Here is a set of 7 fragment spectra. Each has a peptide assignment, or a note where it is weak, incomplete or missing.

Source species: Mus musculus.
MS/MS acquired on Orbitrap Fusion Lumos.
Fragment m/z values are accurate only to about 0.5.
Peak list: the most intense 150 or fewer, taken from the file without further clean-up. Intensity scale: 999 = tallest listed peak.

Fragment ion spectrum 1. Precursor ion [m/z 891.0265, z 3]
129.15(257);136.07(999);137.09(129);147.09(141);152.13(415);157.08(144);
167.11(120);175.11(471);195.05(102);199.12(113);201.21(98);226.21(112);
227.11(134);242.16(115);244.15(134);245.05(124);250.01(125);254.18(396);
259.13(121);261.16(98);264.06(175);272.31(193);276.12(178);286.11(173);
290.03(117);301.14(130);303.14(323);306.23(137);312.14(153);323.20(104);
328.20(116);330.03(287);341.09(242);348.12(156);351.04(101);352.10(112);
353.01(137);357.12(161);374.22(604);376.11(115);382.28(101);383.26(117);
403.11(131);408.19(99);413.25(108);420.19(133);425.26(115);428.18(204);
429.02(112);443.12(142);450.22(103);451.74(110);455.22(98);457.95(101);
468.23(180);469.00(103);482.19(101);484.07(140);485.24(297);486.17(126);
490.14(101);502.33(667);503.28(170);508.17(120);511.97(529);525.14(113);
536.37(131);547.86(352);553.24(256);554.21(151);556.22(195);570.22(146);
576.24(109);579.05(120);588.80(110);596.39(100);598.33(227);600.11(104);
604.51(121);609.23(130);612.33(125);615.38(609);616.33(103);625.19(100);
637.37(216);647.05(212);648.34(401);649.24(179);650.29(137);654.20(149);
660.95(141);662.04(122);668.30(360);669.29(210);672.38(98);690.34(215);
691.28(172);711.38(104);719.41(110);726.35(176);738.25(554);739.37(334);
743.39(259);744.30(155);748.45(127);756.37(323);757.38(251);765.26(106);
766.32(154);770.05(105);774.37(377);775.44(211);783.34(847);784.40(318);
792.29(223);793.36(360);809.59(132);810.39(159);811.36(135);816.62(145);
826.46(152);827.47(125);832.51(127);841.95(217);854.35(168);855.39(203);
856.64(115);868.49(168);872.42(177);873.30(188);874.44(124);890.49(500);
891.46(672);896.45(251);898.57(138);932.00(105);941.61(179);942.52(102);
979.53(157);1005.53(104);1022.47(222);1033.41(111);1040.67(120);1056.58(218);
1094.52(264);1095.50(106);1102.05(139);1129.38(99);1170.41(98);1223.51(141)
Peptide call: unidentified

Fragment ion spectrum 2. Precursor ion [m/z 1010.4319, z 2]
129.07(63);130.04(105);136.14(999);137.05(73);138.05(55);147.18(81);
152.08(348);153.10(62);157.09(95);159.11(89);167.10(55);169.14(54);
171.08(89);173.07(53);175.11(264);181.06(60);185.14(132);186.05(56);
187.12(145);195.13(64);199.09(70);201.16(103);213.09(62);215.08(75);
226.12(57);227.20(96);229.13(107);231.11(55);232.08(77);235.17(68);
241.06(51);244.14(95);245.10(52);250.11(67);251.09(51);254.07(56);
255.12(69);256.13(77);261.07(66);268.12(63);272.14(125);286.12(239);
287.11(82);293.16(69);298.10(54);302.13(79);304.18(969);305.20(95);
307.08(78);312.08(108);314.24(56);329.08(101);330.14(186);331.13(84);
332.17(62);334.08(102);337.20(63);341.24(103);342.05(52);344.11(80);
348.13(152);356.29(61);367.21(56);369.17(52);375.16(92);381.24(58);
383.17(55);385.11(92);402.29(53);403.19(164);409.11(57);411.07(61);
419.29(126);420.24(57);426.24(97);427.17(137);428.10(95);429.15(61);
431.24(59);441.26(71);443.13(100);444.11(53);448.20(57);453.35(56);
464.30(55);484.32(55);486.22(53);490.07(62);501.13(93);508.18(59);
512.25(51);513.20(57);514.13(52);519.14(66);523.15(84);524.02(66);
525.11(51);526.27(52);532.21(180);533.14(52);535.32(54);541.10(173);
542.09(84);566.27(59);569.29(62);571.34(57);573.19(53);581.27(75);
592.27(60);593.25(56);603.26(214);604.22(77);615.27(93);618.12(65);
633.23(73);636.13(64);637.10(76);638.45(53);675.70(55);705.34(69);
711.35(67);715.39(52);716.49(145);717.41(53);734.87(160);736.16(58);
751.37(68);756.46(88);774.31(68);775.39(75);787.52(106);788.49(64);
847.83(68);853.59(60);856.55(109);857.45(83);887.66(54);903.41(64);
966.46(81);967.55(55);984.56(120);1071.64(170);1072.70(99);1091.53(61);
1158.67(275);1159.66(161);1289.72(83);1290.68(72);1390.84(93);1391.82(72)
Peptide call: TSDVETMSSQS[Phospho]ALALDER
Chance of being right: 75%
Alternatives: TSDVETMSS[Phospho]QSALALDER (confidence 20%)
The fragments leave the site open.
Assignments for the leading candidate: y1 = 175.11; y3 = 419.29; y5 = 603.26; y6 = 716.49; y7 = 787.52; b4 = 403.19; b6 = 633.23; y1-H2O = 157.09; y8-H3PO4 = 856.55; y9-H3PO4 = 984.56; y10-H3PO4 = 1071.64; y11-H3PO4 = 1158.67; y12-H3PO4 = 1289.72; b2-H2O = 171.08; b4-H2O = 385.11; b6-H2O = 615.27; a4 = 375.16; b3-H2O or y2-H2O = 286.12; y2 or b3 = 304.18; b5 or y4 = 532.21; y13-H3PO4 or b14-H3PO4 = 1390.84; y5 13C = 604.22; y6 13C = 717.41; y7 13C = 788.49; y10-H3PO4 13C = 1072.70; y11-H3PO4 13C = 1159.66; y12-H3PO4 13C = 1290.68

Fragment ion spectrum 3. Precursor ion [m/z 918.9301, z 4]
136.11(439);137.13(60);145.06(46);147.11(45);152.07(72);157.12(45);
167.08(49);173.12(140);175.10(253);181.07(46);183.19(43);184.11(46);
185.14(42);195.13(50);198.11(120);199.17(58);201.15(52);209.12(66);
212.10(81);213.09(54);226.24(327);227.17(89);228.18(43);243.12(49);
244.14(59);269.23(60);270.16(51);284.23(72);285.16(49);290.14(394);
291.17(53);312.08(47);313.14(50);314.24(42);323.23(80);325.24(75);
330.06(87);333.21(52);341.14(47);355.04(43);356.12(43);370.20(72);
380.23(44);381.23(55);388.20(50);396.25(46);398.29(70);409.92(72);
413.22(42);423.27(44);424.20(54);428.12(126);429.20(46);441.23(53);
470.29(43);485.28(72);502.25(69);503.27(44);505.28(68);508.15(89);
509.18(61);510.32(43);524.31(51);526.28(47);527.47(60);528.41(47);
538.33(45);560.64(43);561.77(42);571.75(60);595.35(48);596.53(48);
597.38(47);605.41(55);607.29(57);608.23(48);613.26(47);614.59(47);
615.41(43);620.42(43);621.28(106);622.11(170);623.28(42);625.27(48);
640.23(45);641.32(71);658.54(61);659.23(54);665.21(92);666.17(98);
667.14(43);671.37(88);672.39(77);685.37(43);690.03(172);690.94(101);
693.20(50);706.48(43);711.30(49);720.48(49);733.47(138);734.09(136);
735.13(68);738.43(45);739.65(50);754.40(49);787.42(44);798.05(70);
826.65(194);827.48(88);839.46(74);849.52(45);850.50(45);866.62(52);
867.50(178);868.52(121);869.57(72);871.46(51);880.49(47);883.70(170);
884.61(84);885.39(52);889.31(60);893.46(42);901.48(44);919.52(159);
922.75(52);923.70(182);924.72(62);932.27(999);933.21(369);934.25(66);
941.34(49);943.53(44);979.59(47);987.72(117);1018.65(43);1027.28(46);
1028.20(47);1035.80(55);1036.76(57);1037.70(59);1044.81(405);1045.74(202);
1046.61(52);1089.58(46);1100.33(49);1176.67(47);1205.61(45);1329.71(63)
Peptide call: TAST[Phospho]PT[Phospho]PPQTGGSLEPQPNGESPQVAVIIRPDDR
Chance of being right: 40%
Alternatives: TAST[Phospho]PTPPQTGGS[Phospho]LEPQPNGESPQVAVIIRPDDR (confidence 15%); TAST[Phospho]PTPPQT[Phospho]GGSLEPQPNGESPQVAVIIRPDDR (confidence 10%); TAS[Phospho]TPT[Phospho]PPQTGGSLEPQPNGESPQVAVIIRPDDR (confidence 10%)
The fragments leave the site open.
Assignments for the leading candidate: y1 = 175.10; y2 = 290.14; y4 = 502.25; y5 2+ = 330.06; y12 2+ = 690.03; y13 2+ = 733.47; y15 2+ = 826.65; y16 2+ = 883.70; y17 2+ = 932.27; y17 3+ = 622.11; y19 2+ = 1044.81; b2 = 173.12; b4 = 441.23; b5 = 538.33; y7-NH3 = 867.50; b6-H3PO4 = 621.28; y7-NH3 13C = 868.52

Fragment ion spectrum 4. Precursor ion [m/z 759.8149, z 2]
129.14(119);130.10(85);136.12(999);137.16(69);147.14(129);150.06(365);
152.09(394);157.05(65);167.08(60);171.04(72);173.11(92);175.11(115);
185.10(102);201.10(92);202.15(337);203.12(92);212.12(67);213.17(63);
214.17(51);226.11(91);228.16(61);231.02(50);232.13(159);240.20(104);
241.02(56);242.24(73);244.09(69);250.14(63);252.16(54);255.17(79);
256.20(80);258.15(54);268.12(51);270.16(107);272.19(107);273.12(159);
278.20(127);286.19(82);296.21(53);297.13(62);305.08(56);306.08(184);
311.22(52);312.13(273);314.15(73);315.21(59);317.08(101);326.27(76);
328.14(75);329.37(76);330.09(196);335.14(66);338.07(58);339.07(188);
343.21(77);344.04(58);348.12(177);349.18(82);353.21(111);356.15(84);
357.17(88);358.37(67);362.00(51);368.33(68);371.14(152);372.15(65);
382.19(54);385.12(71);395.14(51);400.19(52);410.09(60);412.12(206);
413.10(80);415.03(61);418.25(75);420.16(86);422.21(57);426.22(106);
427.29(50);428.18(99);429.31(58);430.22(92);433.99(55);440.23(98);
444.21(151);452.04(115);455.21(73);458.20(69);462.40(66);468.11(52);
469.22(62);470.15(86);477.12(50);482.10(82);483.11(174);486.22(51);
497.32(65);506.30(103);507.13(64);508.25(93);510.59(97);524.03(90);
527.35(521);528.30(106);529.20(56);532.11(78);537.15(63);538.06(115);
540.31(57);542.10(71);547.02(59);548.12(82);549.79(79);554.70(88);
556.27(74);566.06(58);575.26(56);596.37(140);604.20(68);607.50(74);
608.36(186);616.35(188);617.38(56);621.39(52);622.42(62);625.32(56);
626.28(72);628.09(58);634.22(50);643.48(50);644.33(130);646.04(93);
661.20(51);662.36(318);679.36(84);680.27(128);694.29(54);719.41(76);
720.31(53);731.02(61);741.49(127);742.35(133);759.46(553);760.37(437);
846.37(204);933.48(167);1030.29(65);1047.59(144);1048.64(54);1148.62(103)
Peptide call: SNATNSSYS[Phospho]PPTGR
Chance of being right: 85%
Alternatives: SNATNSS[Phospho]YSPPTGR (confidence 10%)
The fragments leave the site open.
Assignments for the leading candidate: y1 = 175.11; y2 = 232.13; y4 = 430.22; y5 = 527.35; y6 = 694.29; b2 = 202.15; b3 = 273.12; b6 = 575.26; b7 = 662.36; y6-H3PO4 = 596.37; y8-H3PO4 = 846.37; y9-H3PO4 = 933.48; y10-H3PO4 = 1047.59; y11-H3PO4 = 1148.62; b2-NH3 = 185.10; b3-H2O = 255.17; b3-NH3 = 256.20; b4-H2O = 356.15; b4-NH3 = 357.17; b5-H2O = 470.15; b7-H2O = 644.33; immonium Y = 136.12; y5 13C = 528.30; y10-H3PO4 13C = 1048.64

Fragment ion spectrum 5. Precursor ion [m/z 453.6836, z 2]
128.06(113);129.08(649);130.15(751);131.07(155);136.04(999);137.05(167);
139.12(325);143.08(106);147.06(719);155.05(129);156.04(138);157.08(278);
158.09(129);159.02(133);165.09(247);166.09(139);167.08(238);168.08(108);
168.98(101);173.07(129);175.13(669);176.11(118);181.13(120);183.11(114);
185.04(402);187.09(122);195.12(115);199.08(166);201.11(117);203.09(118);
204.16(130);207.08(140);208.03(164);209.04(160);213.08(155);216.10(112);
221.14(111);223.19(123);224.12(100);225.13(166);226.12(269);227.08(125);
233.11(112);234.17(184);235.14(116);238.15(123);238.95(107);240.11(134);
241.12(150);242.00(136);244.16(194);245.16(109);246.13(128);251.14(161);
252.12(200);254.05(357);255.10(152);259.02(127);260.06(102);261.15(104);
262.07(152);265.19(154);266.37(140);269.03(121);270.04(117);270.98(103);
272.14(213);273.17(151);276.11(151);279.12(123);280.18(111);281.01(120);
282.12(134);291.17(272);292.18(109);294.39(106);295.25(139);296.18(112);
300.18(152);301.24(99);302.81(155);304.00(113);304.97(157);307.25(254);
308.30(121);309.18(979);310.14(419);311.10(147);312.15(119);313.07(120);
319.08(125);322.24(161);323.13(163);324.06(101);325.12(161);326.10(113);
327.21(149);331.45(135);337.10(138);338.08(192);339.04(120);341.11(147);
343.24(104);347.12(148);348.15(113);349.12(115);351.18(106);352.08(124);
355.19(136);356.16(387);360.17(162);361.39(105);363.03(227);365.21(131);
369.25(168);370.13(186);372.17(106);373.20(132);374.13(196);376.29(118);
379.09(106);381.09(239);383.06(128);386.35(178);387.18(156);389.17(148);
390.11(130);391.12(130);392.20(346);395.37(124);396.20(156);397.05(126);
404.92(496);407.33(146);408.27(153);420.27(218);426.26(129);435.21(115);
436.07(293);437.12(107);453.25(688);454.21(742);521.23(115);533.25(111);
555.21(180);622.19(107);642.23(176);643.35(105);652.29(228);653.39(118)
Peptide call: S[Phospho]PSYTGSK
Chance of being right: 99%
Assignments: y1 = 147.06; y2 = 234.17; y3 = 291.17; y4 = 392.20; y5 = 555.21; y6 = 642.23; b2 = 265.19; b3 = 352.08; y1-H2O = 129.08; b2-H3PO4 = 167.08; b3-H3PO4 = 254.05; precursor-H3PO4 2+ = 404.92; immonium Y = 136.04

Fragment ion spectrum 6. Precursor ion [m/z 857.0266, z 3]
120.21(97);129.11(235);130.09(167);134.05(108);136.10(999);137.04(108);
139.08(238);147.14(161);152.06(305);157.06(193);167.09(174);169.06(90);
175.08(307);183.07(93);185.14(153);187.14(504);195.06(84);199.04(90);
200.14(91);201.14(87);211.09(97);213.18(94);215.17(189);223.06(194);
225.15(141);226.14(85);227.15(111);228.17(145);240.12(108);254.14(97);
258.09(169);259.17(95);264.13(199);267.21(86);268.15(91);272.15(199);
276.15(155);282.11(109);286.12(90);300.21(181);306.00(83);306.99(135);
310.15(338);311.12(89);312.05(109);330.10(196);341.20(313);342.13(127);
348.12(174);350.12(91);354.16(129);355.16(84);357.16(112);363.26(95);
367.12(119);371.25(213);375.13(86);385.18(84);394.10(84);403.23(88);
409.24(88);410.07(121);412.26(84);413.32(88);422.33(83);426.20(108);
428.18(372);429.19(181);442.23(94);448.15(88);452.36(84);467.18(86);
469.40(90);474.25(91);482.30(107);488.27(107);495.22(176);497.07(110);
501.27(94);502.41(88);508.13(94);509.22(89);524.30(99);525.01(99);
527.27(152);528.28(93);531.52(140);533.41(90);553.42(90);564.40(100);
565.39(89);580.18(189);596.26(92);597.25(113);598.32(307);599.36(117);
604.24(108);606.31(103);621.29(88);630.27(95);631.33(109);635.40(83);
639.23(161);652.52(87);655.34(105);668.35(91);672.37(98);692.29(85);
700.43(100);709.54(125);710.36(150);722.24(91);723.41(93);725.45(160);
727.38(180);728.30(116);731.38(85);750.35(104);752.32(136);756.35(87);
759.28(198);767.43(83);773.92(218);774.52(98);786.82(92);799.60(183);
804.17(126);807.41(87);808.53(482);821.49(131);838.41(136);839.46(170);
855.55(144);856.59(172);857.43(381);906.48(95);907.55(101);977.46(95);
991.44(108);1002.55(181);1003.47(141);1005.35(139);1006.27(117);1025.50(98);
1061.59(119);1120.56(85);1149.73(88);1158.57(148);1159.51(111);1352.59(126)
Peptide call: INS[Phospho]SGKES[Phospho]PGSSEFFQEAVSHGK
Chance of being right: 25%
Alternatives: INSS[Phospho]GKES[Phospho]PGSSEFFQEAVSHGK (confidence 15%); INS[Phospho]SGKESPGSS[Phospho]EFFQEAVSHGK (confidence 10%); INS[Phospho]S[Phospho]GKESPGSSEFFQEAVSHGK (confidence 10%)
The fragments leave the site open.
Assignments for the leading candidate: y1 = 147.14; y3 = 341.20; y4 = 428.18; y5 = 527.27; y6 = 598.32; y7 = 727.38; y9 = 1002.55; y10 = 1149.73; y15 2+ = 804.17; b2 = 228.17; b22 3+ = 808.53; y2-NH3 = 187.14; a2 = 200.14; a3 = 367.12; immonium F = 120.21; y6 13C = 599.36; y9 13C = 1003.47

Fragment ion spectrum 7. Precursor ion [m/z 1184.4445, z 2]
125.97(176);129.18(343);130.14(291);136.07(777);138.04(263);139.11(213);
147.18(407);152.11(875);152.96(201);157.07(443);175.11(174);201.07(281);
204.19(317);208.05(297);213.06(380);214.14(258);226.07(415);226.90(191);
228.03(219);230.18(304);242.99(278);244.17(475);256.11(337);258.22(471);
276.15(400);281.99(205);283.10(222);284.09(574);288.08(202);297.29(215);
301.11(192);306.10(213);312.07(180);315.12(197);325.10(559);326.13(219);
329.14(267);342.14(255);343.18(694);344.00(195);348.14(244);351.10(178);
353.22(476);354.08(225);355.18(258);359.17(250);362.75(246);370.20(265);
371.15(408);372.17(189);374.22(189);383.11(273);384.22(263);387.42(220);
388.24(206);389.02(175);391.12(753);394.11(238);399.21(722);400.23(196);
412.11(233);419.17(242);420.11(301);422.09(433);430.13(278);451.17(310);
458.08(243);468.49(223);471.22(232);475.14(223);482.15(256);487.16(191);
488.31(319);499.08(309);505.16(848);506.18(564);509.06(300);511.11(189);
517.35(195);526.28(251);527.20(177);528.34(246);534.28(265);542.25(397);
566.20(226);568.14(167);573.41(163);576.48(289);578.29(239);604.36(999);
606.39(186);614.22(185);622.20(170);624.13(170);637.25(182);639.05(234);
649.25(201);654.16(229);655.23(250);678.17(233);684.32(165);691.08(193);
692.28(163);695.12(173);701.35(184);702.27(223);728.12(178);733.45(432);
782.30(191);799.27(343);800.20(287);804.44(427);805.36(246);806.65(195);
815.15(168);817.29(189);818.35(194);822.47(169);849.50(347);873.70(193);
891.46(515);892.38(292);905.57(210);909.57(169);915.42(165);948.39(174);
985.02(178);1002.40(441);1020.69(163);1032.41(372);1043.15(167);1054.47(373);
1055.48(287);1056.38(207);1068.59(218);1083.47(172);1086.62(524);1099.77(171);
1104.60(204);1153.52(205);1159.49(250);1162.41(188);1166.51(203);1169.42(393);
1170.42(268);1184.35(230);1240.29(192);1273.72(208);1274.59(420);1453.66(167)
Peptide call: unidentified